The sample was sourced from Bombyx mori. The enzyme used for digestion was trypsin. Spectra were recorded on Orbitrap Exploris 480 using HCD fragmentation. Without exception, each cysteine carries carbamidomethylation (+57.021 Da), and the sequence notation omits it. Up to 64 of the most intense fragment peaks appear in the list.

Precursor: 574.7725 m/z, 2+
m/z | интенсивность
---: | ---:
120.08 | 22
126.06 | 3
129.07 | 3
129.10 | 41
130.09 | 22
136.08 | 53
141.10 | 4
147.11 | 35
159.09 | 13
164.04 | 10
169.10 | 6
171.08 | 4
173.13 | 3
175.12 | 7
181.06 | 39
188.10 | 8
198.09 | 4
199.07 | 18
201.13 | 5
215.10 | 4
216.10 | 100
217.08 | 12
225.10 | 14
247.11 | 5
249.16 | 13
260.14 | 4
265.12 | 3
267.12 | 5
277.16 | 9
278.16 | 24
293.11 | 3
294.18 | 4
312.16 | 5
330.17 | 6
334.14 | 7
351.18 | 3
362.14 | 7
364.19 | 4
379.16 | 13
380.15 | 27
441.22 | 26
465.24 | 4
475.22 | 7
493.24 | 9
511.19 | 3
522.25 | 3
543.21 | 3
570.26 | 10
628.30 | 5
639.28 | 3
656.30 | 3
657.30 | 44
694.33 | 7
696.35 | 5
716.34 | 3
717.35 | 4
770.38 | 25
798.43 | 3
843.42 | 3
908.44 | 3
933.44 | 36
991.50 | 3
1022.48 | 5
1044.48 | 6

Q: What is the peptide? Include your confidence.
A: SQYISEYMK
Confidence in the match: secure
Runners-up: none found

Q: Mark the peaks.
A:
- 147.11: y1
- 278.16: y2
- 441.22: y3
- 570.26: y4
- 657.30: y5
- 770.38: y6
- 933.44: y7
- 216.10: b2
- 379.16: b3
- 129.10: y1-H2O
- 130.09: y1-NH3
- 260.14: y2-H2O
- 639.28: y5-H2O
- 1044.48: y8-NH3
- 522.25: y8-H2O^2
- 198.09: b2-H2O
- 199.07: b2-NH3
- 362.14: b3-NH3
- 475.22: b4-NH3
- 188.10: a2
- 173.13: int IS-CO
- 201.13: int IS
- 217.08: int SE
- 249.16: int YI-CO
- 265.12: int EY-CO
- 277.16: int YI
- 293.11: int EY
- 312.16: int ISE-H2O
- 330.17: int ISE
- 364.19: int YIS
- 380.15: int SEY
- 493.24: int YISE
- 511.19: int SEYM
- 136.08: immonium Y

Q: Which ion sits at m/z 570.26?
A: m/z 570.26 represents y4, namely the last 4 residues (EYMK), charge 1+.

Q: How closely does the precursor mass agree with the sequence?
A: The calculated m/z equals 574.7683; accordingly, the error equals +7.4 ppm.

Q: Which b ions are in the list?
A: b2 and b3.

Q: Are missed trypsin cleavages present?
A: There are none.